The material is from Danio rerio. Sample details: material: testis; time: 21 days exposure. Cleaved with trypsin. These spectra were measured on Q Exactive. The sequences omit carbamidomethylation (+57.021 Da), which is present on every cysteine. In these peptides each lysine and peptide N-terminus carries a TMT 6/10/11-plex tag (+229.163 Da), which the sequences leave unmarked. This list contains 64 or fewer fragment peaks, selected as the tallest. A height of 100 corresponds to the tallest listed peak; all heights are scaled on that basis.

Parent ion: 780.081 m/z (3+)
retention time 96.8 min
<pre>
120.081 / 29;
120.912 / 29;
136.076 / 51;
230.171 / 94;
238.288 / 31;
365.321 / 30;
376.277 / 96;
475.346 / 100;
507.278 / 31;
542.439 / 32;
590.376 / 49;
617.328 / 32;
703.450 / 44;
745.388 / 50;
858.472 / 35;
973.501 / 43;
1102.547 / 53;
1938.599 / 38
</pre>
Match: MQQQLDEYEQLLDVK (firm, 99%)
Modified residues: only the fixed ones
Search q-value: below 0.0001
From protein: Lamin-B1 isoform X1 (lmnb1, A0AC58GIK1)
Protein positions: 354-368
Species: Danio rerio
Measured neutral mass: 2337.221 Da
Order taken from the database: M1-Q3, Y8-L12
Ion assignments:
  136.076 imm. Y
  230.171 whole tag
  376.277 y1
  475.346 y2
  590.376 y3
  617.328 b3
  745.388 b4
  858.472 b5
  973.501 b6
  1102.547 b7